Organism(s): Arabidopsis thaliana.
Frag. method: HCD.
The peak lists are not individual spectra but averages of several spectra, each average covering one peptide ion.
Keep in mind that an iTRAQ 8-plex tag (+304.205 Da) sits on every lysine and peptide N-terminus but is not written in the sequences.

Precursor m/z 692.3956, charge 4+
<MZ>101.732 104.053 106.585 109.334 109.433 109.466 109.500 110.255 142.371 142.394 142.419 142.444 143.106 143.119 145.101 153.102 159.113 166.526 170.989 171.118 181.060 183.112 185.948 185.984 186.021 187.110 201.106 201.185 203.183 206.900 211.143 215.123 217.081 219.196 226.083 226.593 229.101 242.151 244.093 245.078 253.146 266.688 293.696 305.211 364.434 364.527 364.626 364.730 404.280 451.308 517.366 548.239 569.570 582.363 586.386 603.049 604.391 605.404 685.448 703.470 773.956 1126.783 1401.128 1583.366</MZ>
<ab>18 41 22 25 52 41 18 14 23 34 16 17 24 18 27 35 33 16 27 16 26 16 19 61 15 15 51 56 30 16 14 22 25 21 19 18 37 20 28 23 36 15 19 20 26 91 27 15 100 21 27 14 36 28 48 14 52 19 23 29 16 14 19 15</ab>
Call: VLSVVGILQDEVDPMVSVMK [0.90]
Mods: only the fixed ones; Calculated monoisotopic mass: 2765.5532 Da; Bonds covered: 6 of 19; Order taken from the database: V5-V18
Ions assigned: M immonium at 104.05; intact tag at 305.21; b1 at 404.28; y1 at 451.31; b2 at 517.37; y2 at 582.36; b3-H2O at 586.39; b3 at 604.39; b3 isotope at 605.40; b4-H2O at 685.45; b4 at 703.47